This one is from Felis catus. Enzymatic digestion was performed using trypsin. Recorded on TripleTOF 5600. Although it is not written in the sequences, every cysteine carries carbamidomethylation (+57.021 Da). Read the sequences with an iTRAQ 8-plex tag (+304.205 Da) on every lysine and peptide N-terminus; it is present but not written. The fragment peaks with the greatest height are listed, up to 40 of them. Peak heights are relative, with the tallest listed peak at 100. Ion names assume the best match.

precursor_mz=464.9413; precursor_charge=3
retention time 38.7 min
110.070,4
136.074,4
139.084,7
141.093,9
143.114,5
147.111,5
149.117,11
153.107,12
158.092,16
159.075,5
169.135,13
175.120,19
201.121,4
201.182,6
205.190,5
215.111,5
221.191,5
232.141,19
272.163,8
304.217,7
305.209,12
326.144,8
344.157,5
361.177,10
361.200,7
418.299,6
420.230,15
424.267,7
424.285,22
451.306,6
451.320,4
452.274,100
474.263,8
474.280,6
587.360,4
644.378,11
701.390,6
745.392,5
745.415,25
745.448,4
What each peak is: 158.092 (y1-NH3), 159.075 (internal-TG), 175.120 (y1), 201.121 (internal-VT), 215.111 (y2-NH3), 232.141 (y2), 305.209 (tag ion), 344.157 (y3-NH3), 361.177 (y3), 424.285 (a1), 452.274 (b1), 474.263 (y4), 587.360 (y5), 644.378 (y6), 745.415 (y7)
Suggested sequence: FPVTGLIEGR
ID confidence: 0.99
Also possible: none
Modifications: only the fixed ones
Formula: C57[13C]7H105N16[15N]O17
Monoisotopic mass: 1391.8080 Da
Share of listed intensity explained: 60%
Backbone bonds with an ion: 8 of 9
Protein: Myomesin 1 (MYOM1, A0ABI7WGJ8)
Location: 578-587
Neutral mass: 1391.802 Da